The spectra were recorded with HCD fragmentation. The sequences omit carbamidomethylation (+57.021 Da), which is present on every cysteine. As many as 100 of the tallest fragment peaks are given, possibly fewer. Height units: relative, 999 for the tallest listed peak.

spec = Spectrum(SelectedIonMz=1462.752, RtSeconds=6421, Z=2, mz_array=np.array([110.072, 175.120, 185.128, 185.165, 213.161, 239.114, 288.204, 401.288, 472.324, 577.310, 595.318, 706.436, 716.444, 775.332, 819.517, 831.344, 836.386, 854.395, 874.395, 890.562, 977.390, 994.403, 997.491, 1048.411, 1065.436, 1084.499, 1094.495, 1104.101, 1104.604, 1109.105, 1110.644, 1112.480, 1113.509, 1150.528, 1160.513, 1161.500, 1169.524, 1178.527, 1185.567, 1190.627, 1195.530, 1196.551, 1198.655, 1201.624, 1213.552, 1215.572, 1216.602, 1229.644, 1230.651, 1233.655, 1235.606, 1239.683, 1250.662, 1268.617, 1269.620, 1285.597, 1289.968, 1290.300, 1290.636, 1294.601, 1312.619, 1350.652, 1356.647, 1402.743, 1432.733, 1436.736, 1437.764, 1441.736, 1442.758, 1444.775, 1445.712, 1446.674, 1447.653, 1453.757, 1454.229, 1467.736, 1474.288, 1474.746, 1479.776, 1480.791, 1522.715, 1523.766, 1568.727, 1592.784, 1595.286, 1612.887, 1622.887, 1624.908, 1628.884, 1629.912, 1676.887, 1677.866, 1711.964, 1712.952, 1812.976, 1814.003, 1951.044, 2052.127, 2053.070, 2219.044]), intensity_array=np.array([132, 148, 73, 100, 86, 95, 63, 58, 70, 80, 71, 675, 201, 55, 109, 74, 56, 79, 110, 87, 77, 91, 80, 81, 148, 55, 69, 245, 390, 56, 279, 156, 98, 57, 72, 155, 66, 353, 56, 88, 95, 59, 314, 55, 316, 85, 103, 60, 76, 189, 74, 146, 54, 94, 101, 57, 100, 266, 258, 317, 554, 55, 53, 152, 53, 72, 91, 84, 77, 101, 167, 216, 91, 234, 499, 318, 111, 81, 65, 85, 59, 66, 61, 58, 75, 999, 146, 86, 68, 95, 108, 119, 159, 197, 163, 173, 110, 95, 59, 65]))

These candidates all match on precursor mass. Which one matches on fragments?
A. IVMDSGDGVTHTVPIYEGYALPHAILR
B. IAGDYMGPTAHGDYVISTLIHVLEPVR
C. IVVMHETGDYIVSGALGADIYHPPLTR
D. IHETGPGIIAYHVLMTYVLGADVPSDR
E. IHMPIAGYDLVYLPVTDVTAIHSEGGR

Answer: A (IVMDSGDGVTHTVPIYEGYALPHAILR). Totals of matched b and y ions: 21 for A, 3 for B, 4 for C, 1 for D and 1 for E.

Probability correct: 99%
Ion assignments: imm. H = 110.07 | y1 = 175.12 | internal AL = 185.13 | a2 = 185.17 | b2 = 213.16 | internal TH = 239.11 | y2 = 288.20 | y3 = 401.29 | y4 = 472.32 | y6 = 706.44 | b8 = 775.33 | y7 = 819.52 | b9 = 874.40 | y8 = 890.56 | b11-H2O = 1094.50 | y20 2+ = 1104.10 | y20 2+ M+1 = 1104.60 | y10 = 1110.64 | b12-H2O = 1195.53 | b12 = 1213.55 | y23 2+ = 1233.66 | y11 = 1239.68 | b13-H2O = 1294.60 | b13 = 1312.62 | y12 = 1402.74 | precursor-H2O 2+ = 1453.76 | precursor-NH3 2+ = 1454.23 | y14 = 1612.89 | y15 = 1711.96 | y16 = 1812.98 | b21 = 2219.04